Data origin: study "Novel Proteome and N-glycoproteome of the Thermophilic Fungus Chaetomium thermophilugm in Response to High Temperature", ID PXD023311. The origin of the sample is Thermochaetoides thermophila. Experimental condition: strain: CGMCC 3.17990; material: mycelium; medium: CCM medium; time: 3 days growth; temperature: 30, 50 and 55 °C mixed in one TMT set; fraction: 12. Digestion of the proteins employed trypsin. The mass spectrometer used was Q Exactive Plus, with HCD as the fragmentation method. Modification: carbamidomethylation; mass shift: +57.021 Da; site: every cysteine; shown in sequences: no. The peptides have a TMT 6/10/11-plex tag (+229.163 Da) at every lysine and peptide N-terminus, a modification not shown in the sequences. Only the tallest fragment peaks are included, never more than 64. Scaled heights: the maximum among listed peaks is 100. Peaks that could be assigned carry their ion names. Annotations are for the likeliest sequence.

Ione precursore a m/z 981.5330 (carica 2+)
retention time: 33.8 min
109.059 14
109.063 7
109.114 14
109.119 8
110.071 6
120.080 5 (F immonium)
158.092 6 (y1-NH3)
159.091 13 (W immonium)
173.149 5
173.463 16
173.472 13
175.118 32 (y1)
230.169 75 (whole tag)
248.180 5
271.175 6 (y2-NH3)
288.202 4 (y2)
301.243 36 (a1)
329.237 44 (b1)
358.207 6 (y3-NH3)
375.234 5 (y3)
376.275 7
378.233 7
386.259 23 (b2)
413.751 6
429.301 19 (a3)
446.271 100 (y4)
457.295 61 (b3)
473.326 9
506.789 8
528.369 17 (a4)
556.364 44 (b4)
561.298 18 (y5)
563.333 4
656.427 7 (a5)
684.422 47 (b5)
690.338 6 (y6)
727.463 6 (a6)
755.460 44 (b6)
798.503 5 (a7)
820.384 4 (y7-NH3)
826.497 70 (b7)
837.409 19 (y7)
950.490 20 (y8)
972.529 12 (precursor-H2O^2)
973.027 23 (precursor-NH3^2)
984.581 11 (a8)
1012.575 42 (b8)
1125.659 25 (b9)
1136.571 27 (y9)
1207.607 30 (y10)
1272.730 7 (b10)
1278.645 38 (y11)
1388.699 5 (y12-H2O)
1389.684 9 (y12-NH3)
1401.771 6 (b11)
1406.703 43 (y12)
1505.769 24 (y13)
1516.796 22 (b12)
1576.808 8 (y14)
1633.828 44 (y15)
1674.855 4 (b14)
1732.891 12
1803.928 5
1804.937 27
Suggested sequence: VGAVQAAWIFEDASLR 99%
Modified residues: only the fixed ones
Molecular formula: C87[13C]4H141N22[15N]O25
Monoisotopic mass: 1961.0574 Da
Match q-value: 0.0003
Protein: Aminopeptidase (CTHT_0067310, G0SGR7)
Residues: 625-640
Observed mass: 1961.051 Da
Order not shown by the fragments: none